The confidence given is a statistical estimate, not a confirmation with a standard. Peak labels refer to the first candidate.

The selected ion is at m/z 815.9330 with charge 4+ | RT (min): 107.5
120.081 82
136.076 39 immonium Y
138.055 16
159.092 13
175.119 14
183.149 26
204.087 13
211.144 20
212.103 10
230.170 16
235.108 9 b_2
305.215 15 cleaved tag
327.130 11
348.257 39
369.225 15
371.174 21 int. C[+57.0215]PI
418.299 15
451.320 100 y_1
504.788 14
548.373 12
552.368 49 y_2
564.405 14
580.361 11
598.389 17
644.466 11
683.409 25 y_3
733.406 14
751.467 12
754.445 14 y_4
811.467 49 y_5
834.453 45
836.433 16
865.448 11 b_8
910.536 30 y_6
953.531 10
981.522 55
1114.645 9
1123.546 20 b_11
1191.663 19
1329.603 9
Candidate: YASILM[+15.9949]GISNGVGTLSGMVC[+57.0215]PIIVGAMTK[+304.2071] [fairly high]
Chemical formula: C136[13C]7H243N33[15N]2O42S4; Precursor error: +0.5 ppm; Precursor neutral mass: 3259.703 Da; Residues the ladder does not order: Y1-A2, S3-I8, S9-G11, V12-I23

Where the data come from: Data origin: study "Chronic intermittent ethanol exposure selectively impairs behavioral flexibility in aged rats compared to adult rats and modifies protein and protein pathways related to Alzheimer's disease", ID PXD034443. Sample species: Rattus norvegicus. Recorded for this sample: material: hippocampus; time: young adult (8 weeks old at start); tmt mix: ethanol gavage and water gavage rats; fraction: 4. Proteolysis: trypsin. The data come from Q Exactive HF.